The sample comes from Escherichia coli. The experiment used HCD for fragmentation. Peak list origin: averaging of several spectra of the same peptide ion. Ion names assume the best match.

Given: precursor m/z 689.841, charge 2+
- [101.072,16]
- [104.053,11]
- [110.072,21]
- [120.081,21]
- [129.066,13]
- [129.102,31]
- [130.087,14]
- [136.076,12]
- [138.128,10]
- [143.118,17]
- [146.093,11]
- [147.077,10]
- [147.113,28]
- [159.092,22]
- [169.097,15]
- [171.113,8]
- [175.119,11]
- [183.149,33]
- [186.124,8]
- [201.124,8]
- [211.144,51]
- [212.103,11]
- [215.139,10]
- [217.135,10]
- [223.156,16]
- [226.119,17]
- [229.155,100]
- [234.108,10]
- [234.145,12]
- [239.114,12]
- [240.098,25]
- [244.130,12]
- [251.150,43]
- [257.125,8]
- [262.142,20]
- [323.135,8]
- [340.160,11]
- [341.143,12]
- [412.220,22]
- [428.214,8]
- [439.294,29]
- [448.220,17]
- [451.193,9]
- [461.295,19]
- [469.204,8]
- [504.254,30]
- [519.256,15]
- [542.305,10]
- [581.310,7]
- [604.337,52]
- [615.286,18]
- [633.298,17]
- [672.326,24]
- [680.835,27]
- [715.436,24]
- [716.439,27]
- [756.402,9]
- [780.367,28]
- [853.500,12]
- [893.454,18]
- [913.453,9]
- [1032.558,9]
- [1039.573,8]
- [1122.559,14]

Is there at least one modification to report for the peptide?
None.

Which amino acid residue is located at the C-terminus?
K, that is, lysine.

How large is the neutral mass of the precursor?
First m/z − 1.00728, then × 2: 1377.667 Da.

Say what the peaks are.
101.072,a1
120.081,imm F
129.102,y1-H2O
130.087,y1-NH3
147.113,y1
159.092,imm W
239.114,b2-H2O
240.098,b2-NH3
244.130,y2-H2O
257.125,b2
262.142,y2
340.160,b3-H2O
341.143,b3-NH3
448.220,y3
469.204,b4-NH3
519.256,y4
581.310,b5-H2O
615.286,y5-H2O
633.298,y5
680.835,parent-H2O++
780.367,y6
893.454,y7
913.453,b8-H2O
1122.559,y9

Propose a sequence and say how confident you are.
QQTQLFNAWDK [0.99]

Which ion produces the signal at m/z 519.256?
m/z 519.256 is y4: the last 4 residues (AWDK), charge 1+.